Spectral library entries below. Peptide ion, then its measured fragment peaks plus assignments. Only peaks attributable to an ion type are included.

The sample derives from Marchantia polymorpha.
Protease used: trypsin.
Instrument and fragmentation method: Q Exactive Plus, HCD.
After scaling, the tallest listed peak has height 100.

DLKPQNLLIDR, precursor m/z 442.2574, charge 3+
101.07	4	imm. Q
112.09	3	imm. R-NH3
158.09	5	y1-NH3
175.12	65	y1
199.18	10	internal LL-CO
201.12	74	a2
226.12	12	internal PQ
226.15	6	internal KP
227.17	3	internal LL
229.12	20	b2
273.12	12	y2-NH3
290.14	21	y2
340.16	19	internal PQN
348.68	8	b6++
386.20	7	y3-NH3
403.23	100	y3
453.24	9	internal PQNL
468.25	12	internal KPQN
476.27	4	y8-NH3++
484.78	4	y8++
516.31	96	y4
540.31	7	y9-NH3++
548.82	23	y9++
564.31	3	b5-H2O
582.33	15	b5
629.40	14	y5
679.34	13	b6-NH3
696.36	38	b6
743.44	6	y6
809.44	9	b7
Estimated confidence: 0.99

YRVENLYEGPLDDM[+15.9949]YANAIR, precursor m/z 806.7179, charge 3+
102.06	10	imm. E
127.09	10	internal GP-CO
136.08	100	imm. Y
155.08	21	internal GP
175.12	36	y1
183.15	20	internal PL-CO
200.14	4	internal NL-CO
211.14	7	internal PL
228.13	4	internal NL
235.07	10	internal DM[+15.9949]-CO
263.07	4	internal DM[+15.9949]
268.16	7	internal GPL
288.20	15	y2
293.11	10	internal YE
303.14	4	b2-NH3
320.17	5	b2
326.17	13	internal PLD
359.24	19	y3
378.10	6	internal DDM[+15.9949]
383.19	14	internal GPLD
388.21	6	b6++
427.71	3	y7++
441.20	8	internal PLDD
469.74	3	b7++
473.28	29	y4
544.32	49	y5
548.28	9	b4
562.77	4	b9++
611.30	4	b10++
615.81	9	y11-CH4SO++
638.80	5	y11-H2O++
644.32	6	y12-CH4SO++
647.81	49	y11++
662.32	26	b5
667.30	4	y17+++
676.32	21	y12++
707.38	44	y6
747.41	21	a6
775.41	75	b6
785.39	8	precursor-CH4SO+++
790.42	13	y7-CH4SO
854.42	18	y7
905.44	21	y8-CH4SO
910.48	13	a7
938.47	45	b7
969.44	28	y8
1020.47	32	y9-CH4SO
1039.52	16	a8
1066.46	5	y9-H2O
1067.51	64	b8
1084.47	53	y9
1096.54	10	a9
1106.52	5	b9-H2O
1124.53	77	b9
1133.56	8	y10-CH4SO
1197.55	14	y10
1230.61	9	y11-CH4SO
1287.63	12	y12-CH4SO
1294.60	13	y11
1306.67	5	a11
1334.66	7	b11
1351.63	17	y12
1416.67	5	y13-CH4SO
1449.70	6	b12
1480.67	6	y13
Estimated confidence: 0.99

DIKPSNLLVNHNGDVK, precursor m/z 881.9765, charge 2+
129.10	100	y1-H2O
147.11	3	y1
185.17	2	internal LV-CO
201.12	9	a2
213.16	1	internal LV
229.12	1	b2
242.19	1	internal IK
246.18	12	y2
299.13	2	internal PSN
357.22	2	b3
361.21	1	y3
412.22	3	internal PSNL
418.23	3	y4
532.27	6	y5
669.33	5	y6
694.87	4	y13-H2O++
695.36	5	y13-NH3++
703.87	27	y13++
750.89	2	b14-NH3++
751.39	2	b7-NH3
758.91	2	y14-H2O++
759.39	13	b14++
766.36	1	y7-NH3
767.92	29	y14++
783.37	12	y7
808.93	4	b15++
815.95	2	y15-NH3++
824.46	12	y15++
864.47	2	b8-NH3
872.97	8	precursor-H2O++
873.46	18	precursor-NH3++
980.57	2	b9
995.52	7	y9
1108.60	2	y10
1222.66	3	y11
1309.68	3	y12
1388.73	5	y13-H2O
1389.71	7	y13-NH3
1402.72	2	b13
1406.74	47	y13
1517.76	5	b14
Estimated confidence: 0.99

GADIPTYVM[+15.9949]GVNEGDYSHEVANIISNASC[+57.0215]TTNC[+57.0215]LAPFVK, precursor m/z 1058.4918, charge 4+
101.07	1	a2
129.07	5	b2
129.10	3	y1-H2O
130.09	7	y1-NH3
133.04	3	imm. C(cam)
136.08	2	imm. Y
147.11	15	y1
171.11	1	internal VA
186.09	2	internal AN
199.11	2	internal PT
201.12	8	internal IS
202.08	4	internal SN
217.13	4	internal PF-CO
244.09	39	b3
245.13	11	internal PF
246.18	11	y2
248.07	2	internal SC[+57.0215]
273.12	3	internal SNA
275.08	2	internal NC[+57.0215]
329.18	31	a4
344.16	2	internal PTY-H2O
344.20	8	internal PFV
345.16	3	internal C[+57.0215]LA
357.18	16	b4
360.15	1	internal SNAS
362.17	3	internal PTY
388.16	2	internal YSH
393.25	4	y3
454.23	2	b5
461.24	5	internal PTYV
490.30	100	y4
561.34	19	y5
608.28	5	internal PTYVM[+15.9949]
655.81	2	y11++
674.42	6	y6
700.33	2	b7-H2O
718.34	3	b7
817.40	4	b8
834.46	6	y7
948.50	9	y8
964.45	3	b9
1049.54	11	y9
1102.47	1	b21-H2O++
1111.49	2	b21++
1120.53	2	b11
1150.59	9	y10
1168.51	7	b22++
1216.53	3	b23-NH3++
1225.06	7	b23++
1281.59	4	b24++
1310.62	9	y11
1380.63	1	y12-NH3
1397.65	13	y12
1468.70	2	y13
1582.73	2	y14
1669.77	4	y15
Estimated confidence: 0.99

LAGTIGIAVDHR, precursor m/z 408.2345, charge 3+
110.07	6	imm. H
112.09	8	imm. R-NH3
157.13	44	a2
158.09	8	y1-NH3
175.12	100	y1
185.13	22	b2
212.10	6	internal AGT-H2O
230.11	6	internal AGT
242.15	6	b3
263.64	5	y4++
299.16	7	y5++
312.18	71	y2
325.19	8	b4-H2O
329.18	8	internal GTIG
384.21	9	y7++
427.20	9	y3
440.75	7	y8++
495.29	4	b6-H2O
526.28	12	y4
597.31	45	y5
710.39	9	y6
767.41	56	y7
880.50	6	y8
Estimated confidence: 0.99

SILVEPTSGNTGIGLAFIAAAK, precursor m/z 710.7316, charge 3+
102.06	3	imm. E
120.08	12	imm. F
129.10	8	y1-H2O
130.09	5	y1-NH3
143.12	15	internal GI-CO
147.11	12	y1
171.11	13	internal GI
173.13	70	a2
181.10	3	internal PT-H2O
185.16	18	internal LV-CO
199.11	6	internal PT
201.12	85	b2
213.16	20	internal LV
216.10	3	internal NT
218.15	13	y2
227.17	3	internal IL
229.12	6	internal VE
233.16	5	internal FI-CO
242.15	5	internal GLA
261.16	6	internal FI
289.19	20	y3
296.20	3	b3-H2O
314.21	78	b3
332.19	7	internal LAF
342.20	13	internal LVE
343.16	3	internal PTSG
360.15	3	internal TSGN
360.22	27	y4
385.28	8	a4
389.22	4	internal GLAF
403.23	6	internal AFIA
413.27	26	b4
457.20	11	internal PTSGN
473.31	15	y5
514.32	4	a5
524.31	6	b5-H2O
542.32	14	b5
620.37	37	y6
691.41	54	y7
785.93	15	y17-H2O++
786.43	16	y17-H2O++ isotope
794.94	31	y17++
804.50	19	y8
861.52	100	y9
974.60	14	y10
1031.62	24	y11
1132.66	7	y12
1138.56	5	b12-H2O
1156.58	10	b12
1326.67	3	b14
1390.75	3	y15
Estimated confidence: 0.99